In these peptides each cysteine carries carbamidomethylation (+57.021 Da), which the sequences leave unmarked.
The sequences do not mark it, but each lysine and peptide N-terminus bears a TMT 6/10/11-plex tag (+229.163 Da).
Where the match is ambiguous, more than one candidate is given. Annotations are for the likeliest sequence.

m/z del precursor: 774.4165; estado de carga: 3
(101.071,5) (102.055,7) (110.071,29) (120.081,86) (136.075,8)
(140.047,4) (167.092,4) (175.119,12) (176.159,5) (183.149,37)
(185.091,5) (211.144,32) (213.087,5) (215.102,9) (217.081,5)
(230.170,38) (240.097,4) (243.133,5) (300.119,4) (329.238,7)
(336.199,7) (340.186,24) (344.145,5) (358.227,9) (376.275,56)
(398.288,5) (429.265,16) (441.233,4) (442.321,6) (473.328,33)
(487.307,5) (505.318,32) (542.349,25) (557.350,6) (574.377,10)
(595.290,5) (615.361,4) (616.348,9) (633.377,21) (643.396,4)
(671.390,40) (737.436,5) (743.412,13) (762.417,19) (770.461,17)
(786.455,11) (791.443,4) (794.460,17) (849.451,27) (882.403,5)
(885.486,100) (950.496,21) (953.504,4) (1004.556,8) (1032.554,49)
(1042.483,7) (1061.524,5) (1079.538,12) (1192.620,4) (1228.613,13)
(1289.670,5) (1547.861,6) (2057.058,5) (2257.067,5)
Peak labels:
mz,ion
376.275,y1+ +K
505.318,y2+ +E
633.377,y3+ +Q
762.417,y4+ +E
849.451,y5+ +S
950.496,y6+ +T
1079.538,y7+ +E
1192.620,y8+ +L
1289.670,y9+ +P
358.227,b1+ +Q
429.265,b2+ +A
542.349,b3+ +I
671.390,b4+ +E
770.461,b5+ +V
885.486,b6+ +D
1032.554,b7+ +F
487.307,y2-H2O+
615.361,y3-H2O+
616.348,y3-NH3+
1061.524,y7-H2O+
643.396,a4+
1004.556,a7+
183.149,int PL-CO
211.144,int PL
215.102,int VD
217.081,int SE
243.133,int IE
340.186,int PLE
344.145,int EVD
441.233,int PLET
101.071,immonium Q
102.055,immonium E
120.081,immonium F
230.170,tag ion
Top hit: QAIEVDFPLETSEQEK
Assignment confidence: 99%
Modified residues: only the fixed ones
Molecular formula: C97[13C]8H167N21[15N]2O35
Explained intensity: 75%
Cleavages seen: 15 of 15
Specificity: one end was not made by the enzyme
Order taken from the database: none

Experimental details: Organism: Nematostella vectensis. The sample: material: decellularized mesoglea (extracellular matrix). The digestion used trypsin. MS instrument: Q Exactive.